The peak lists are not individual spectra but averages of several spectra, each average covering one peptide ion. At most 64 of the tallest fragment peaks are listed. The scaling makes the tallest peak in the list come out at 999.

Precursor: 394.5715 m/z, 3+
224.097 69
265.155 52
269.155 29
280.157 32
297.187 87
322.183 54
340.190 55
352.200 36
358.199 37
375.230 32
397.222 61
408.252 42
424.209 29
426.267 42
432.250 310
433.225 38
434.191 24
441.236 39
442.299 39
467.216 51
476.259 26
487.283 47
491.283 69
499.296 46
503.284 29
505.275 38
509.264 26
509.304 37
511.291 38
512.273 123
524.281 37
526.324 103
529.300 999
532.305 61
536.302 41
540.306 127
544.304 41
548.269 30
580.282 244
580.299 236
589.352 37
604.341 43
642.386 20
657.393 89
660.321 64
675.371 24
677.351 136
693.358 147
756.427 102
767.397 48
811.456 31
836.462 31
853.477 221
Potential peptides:
1. VTKPNIPGSIR: firm
Modifications: none
Explained intensity: 51%
Interpreted peaks: 265.155 -> y5^2+ | 340.190 -> internal-KPN | 358.199 -> y3-NH3 | 375.230 -> y3 | 408.252 -> b4-H2O | 426.267 -> b4 | 432.250 -> y4 | 441.236 -> internal-TKPN | 491.283 -> y9^2+ | 511.291 -> y5-H2O | 512.273 -> y5-NH3 | 529.300 -> y5 | 540.306 -> b5 | 642.386 -> y6 | 756.427 -> y7 | 836.462 -> y8-NH3 | 853.477 -> y8

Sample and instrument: Sample from Zea mays. Fragmentation = CID.